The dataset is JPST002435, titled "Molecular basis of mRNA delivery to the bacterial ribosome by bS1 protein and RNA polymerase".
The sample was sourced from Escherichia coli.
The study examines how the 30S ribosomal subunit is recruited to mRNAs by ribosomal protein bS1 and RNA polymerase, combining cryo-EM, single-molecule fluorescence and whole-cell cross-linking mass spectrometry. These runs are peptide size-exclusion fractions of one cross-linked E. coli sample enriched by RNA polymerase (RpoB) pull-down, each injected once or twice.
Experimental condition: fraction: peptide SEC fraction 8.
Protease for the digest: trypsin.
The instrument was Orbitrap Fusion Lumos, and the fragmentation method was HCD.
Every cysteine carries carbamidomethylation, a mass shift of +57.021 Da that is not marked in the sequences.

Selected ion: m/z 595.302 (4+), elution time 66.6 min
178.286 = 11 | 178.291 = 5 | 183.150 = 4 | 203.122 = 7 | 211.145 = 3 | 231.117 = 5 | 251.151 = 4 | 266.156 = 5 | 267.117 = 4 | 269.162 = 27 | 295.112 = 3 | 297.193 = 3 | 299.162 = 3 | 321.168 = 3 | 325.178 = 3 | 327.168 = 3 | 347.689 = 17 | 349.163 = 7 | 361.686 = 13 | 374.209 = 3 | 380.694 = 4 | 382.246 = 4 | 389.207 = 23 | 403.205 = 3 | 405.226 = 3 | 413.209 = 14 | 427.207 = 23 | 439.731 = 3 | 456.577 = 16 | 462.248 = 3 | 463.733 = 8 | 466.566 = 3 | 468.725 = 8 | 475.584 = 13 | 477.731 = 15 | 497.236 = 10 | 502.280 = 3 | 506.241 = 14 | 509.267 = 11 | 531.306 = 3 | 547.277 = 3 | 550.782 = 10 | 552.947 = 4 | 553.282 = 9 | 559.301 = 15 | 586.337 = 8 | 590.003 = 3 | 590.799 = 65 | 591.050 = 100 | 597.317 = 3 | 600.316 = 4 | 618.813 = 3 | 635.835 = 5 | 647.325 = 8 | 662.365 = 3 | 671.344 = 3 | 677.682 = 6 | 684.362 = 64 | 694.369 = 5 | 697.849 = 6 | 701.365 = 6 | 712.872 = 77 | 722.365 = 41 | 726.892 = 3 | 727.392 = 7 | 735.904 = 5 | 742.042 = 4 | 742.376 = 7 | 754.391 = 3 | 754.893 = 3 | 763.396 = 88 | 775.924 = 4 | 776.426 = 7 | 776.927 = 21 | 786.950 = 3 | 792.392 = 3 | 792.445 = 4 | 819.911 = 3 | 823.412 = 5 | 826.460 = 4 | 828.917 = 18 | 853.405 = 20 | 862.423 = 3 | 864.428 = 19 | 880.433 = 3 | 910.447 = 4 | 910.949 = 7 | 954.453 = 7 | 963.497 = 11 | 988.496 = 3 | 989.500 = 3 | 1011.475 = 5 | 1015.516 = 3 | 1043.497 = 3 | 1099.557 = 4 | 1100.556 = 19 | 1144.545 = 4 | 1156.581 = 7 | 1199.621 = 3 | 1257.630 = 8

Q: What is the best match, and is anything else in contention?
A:
* GPGHPLYMTGPAVHVYDGFIHL - 0.99

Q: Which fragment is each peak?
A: [(183.150, "internal-PL-CO"), (211.145, "internal-PL"), (251.151, "y2-H2O"), (267.117, "internal-YM-CO"), (269.162, "y2"), (295.112, "internal-YM"), (321.168, "a4"), (327.168, "internal-TGPA"), (349.163, "b4"), (361.686, "b7++"), (374.209, "internal-PLY"), (382.246, "y3"), (405.226, "internal-GHPL"), (427.207, "b8++"), (456.577, "y12+++"), (468.725, "b9-H2O++"), (475.584, "y13+++"), (477.731, "b9++"), (497.236, "b10-H2O++"), (502.280, "internal-PGHPL"), (506.241, "b10++"), (509.267, "y14+++"), (531.306, "a6"), (550.782, "y9++"), (552.947, "y15+++"), (559.301, "b6"), (586.337, "y5"), (590.799, "precursor-H2O++++"), (591.050, "precursor-NH3++++"), (600.316, "y10++"), (635.835, "y11++"), (684.362, "y12++"), (694.369, "a7"), (701.365, "y6"), (712.872, "y13++"), (722.365, "b7"), (742.042, "y20+++"), (742.376, "y20+++ isotope"), (754.391, "y14-H2O++"), (754.893, "y14-H2O++ isotope"), (763.396, "y14++"), (819.911, "y15-H2O++"), (828.917, "y15++"), (853.405, "b8"), (864.428, "y7"), (910.447, "y16++"), (910.949, "y16++ isotope"), (954.453, "b9"), (963.497, "y8"), (1011.475, "b10"), (1015.516, "y18++"), (1100.556, "y9"), (1199.621, "y10")]

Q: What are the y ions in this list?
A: y2, y3, y5, y6, y7, y8, y9, y10, y11, y12, y13, y14, y15, y16, y18 and y20.

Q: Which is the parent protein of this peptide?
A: Diaminopimelate epimerase (dapF, P0A6K2), residues 253 to 274.